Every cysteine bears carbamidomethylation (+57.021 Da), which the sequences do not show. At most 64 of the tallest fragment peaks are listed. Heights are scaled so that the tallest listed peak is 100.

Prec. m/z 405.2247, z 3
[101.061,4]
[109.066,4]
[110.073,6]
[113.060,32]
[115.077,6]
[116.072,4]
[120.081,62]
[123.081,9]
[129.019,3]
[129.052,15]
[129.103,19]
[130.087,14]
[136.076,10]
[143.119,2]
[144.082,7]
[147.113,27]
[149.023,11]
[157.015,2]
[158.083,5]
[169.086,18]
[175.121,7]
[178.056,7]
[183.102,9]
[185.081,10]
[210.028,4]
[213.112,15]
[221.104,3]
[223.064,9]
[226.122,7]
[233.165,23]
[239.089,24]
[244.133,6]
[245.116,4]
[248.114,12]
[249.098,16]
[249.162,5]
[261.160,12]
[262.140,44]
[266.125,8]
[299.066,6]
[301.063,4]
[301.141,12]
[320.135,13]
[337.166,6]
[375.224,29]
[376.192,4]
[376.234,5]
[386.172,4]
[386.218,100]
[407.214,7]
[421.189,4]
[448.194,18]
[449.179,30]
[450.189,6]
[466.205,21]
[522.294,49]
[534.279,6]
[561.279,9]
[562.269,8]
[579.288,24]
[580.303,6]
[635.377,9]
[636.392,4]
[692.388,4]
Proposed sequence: QHAEILFLDK [99%]
Modifications: none; Calculated monoisotopic mass: 1212.6503 Da; Precursor error: +1.6 ppm; Protein: DNA dC->dU-editing enzyme APOBEC-3 (Apobec3, Q99J72); Species: Mus musculus; Order taken from the database: Q1-H2
Ions assigned:
y1: 147.113
y2: 262.140
y3: 375.224
y4: 522.294
y5: 635.377
b2: 266.125
b3: 337.166
b3(2+): 169.086
b4: 466.205
b5: 579.288
b9(2+): 534.279
y1-H2O: 129.103
y1-NH3: 130.087
y2-NH3: 245.116
b2-H2O: 248.114
b2-NH3: 249.098
b3-NH3: 320.135
b4-H2O: 448.194
b4-NH3: 449.179
b5-H2O: 561.279
internal LF-CO: 233.165
internal LF: 261.160
Imm-H: 110.073
Imm-F: 120.081

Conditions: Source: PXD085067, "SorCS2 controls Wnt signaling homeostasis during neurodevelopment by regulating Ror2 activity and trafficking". The biological source of the sample is Mus musculus. Sample details: extract: Ror2 immunoprecipitation; treatment: vehicle; method: nanoLC-MS/MS, Q Exactive, data-dependent HCD. Enzymatic digestion was performed using trypsin.